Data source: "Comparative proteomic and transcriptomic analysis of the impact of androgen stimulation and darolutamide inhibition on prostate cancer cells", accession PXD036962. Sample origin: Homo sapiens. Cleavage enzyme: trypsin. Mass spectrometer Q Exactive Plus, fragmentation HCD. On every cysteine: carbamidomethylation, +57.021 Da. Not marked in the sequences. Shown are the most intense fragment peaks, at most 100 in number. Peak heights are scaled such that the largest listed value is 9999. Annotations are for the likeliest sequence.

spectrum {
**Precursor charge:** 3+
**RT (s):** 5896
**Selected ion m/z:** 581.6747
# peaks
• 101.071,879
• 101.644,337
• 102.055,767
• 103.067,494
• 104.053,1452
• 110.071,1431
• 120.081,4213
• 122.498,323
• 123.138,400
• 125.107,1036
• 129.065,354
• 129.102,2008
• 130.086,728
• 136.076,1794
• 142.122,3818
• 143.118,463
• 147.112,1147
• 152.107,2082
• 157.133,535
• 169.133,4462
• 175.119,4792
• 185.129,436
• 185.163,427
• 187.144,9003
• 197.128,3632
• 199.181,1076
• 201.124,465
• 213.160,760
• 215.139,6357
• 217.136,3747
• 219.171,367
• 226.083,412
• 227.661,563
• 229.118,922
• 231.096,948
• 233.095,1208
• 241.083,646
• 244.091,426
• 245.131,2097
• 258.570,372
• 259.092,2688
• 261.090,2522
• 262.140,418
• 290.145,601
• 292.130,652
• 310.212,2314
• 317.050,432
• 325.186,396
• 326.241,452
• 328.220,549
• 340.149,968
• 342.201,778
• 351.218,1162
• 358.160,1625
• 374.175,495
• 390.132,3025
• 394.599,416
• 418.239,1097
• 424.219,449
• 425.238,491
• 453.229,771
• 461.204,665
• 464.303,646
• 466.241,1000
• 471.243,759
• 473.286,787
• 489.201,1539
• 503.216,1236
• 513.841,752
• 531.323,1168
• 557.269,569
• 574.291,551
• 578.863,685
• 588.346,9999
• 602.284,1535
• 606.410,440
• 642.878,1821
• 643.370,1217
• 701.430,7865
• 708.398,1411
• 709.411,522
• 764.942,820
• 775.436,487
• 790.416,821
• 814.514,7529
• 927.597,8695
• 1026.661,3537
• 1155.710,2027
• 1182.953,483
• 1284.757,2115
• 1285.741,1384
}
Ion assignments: 175.12 = y1, 290.15 = y2, 418.24 = y3, 531.32 = y4, 588.35 = y5, 701.43 = y6, 351.22 = y6^2+, 814.51 = y7, 927.60 = y8, 464.30 = y8^2+, 1026.66 = y9, 513.84 = y9^2+, 1155.71 = y10, 1284.76 = y11, 642.88 = y11^2+, 708.40 = y12^2+, 764.94 = y13^2+, 215.14 = b2, 328.22 = b3, 197.13 = b2-H2O, 310.21 = b3-H2O, 187.14 = a2, 185.16 = internal VL-CO, 201.12 = internal EV-CO, 213.16 = internal VL, 217.14 = internal LM-CO, 229.12 = internal EV, 231.10 = internal EE-CO, 233.10 = internal ME-CO, 241.08 = internal EE-H2O, 245.13 = internal LM, 259.09 = internal EE, 261.09 = internal ME, 326.24 = internal VLL, 340.15 = internal EEV-H2O, 342.20 = internal EVL, 358.16 = internal EEV, 374.18 = internal LME, 390.13 = internal MEE, 471.24 = internal EEVL, 489.20 = internal MEEV, 503.22 = internal LMEE, 102.06 = imm(E), 104.05 = imm(M)
Peptide matches:
* LTLMEEVLLLGLKDR: 99%
Modifications: none | Chemical formula: C78H139N19O23S | Calculated monoisotopic mass: 1742.0012 Da | Share of listed intensity explained: 70% | Backbone bonds with an ion: 13 of 14 | Order not shown by the fragments: L1-T2